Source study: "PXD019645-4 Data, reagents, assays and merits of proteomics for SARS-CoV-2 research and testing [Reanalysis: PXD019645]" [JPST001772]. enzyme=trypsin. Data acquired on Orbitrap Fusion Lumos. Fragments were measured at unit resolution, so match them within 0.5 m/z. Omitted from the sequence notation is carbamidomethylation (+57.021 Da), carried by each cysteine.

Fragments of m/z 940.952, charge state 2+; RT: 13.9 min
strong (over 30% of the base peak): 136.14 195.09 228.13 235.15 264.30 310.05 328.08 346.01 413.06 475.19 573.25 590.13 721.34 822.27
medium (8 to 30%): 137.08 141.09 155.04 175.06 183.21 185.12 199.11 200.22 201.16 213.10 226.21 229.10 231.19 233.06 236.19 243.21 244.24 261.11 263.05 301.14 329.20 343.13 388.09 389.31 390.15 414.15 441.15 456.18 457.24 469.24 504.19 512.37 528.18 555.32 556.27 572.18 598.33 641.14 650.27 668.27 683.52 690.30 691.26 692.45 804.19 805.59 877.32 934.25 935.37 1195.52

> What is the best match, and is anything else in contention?
ETDINLPYLTM(+15.99)DASGPK - secure, 98%

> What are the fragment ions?
y2 (244.24); y3 (301.14); y4 (388.09); y7 (721.34); y8 (822.27); y9 (935.37); y11 (1195.52); y11^2+ (598.33); b2 (231.19); b3 (346.01); b5 (573.25); y2-H2O (226.21); b2-H2O (213.10); b3-H2O (328.08); b5-H2O (555.32); b6-H2O (668.27); b4-H2O or y5-H2O (441.15); b5-NH3 or y6-H2O (556.27); immonium Y (136.14)

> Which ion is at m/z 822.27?
The signal at m/z 822.27 is annotated y8: the last 8 residues (TMDASGPK), charge 1+.

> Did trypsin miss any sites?
It has none.

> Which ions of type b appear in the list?
b2, b3 and b5.